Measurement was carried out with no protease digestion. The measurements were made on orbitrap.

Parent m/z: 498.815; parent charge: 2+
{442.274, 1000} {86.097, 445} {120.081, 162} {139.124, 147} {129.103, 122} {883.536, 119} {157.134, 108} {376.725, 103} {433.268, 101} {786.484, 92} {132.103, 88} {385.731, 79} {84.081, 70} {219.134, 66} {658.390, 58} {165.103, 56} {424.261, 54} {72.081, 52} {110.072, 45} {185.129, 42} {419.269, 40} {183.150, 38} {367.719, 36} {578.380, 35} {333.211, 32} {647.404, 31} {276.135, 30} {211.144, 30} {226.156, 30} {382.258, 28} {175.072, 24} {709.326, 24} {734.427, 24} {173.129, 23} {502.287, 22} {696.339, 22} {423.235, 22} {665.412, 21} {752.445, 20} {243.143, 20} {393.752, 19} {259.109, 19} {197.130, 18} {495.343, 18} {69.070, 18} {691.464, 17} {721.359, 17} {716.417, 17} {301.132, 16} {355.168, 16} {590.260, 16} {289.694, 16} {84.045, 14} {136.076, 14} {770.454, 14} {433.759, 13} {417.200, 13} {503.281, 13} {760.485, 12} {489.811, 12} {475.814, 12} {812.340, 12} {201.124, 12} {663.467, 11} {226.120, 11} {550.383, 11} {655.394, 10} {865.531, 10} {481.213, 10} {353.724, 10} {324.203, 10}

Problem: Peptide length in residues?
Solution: Peptide length = 9 residues.

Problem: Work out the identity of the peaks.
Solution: imm V (72.08); imm K-NH3 (84.08); imm L/I (86.10); y1 (132.10); int SS (175.07); a2 (183.15); int PV (197.13); y2-H2O (201.12); b2 (211.14); y2 (219.13); int PK (226.16); int PKR (382.26); y7^2+ (393.75); b8-H2O^2+ (424.26); b8^2+ (433.27); y8-NH3^2+ (433.76); y8^2+ (442.27); p-H2O^2+ (489.81); b4 (495.34); y5 (502.29); int PKRPV (578.38); y6 (658.39); a6 (663.47); int PKRPVS (665.41); b6 (691.46); b7-H2O (760.49); y7 (786.48); b8 (865.53); y8 (883.54)

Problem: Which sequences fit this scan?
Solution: IPKRPVSSI (confidence 98%)

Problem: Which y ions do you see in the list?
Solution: y1, y2, y5, y6, y7 and y8.

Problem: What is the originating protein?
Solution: Kinesin-like protein KIF6 (KIF6, Q6ZMV9), residues 775 to 783.

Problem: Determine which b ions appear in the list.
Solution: b2, b4, b6 and b8.